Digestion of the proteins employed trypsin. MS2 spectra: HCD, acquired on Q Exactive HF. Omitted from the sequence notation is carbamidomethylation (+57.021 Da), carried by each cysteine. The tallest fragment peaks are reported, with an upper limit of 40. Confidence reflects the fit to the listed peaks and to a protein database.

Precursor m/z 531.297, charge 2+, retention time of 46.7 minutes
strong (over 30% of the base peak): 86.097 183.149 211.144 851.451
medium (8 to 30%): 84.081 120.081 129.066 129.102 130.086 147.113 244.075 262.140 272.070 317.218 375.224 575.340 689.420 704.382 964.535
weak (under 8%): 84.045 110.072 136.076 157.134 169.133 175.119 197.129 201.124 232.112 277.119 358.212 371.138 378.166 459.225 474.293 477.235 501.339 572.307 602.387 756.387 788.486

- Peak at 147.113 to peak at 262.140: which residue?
  Measured gap 115.027 versus residue mass 115.027: a match to aspartate (D).

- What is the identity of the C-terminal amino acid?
  The residue is lysine (K).

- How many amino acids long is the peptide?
  Residue count: 9.

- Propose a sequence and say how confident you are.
  PLFETVLDK (confidence 99%)

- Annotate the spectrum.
  84.045 immonium E-H2O, 84.081 immonium K-NH3, 86.097 immonium L/I, 120.081 immonium F, 129.102 y1-H2O, 130.086 y1-NH3, 147.113 y1, 183.149 a2, 201.124 int TV, 211.144 b2, 262.140 y2, 277.119 int FE, 358.212 b3, 375.224 y3, 378.166 int FET, 474.293 y4, 477.235 int FETV, 575.340 y5, 704.382 y6, 851.451 y7, 964.535 y8

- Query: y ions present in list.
  y1, y2, y3, y4, y5, y6, y7 and y8.

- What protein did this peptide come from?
  Large ribosomal subunit assembly factor BipA (typA, Q0K9D1), residues 185 to 193.

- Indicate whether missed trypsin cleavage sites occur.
  Count: 0.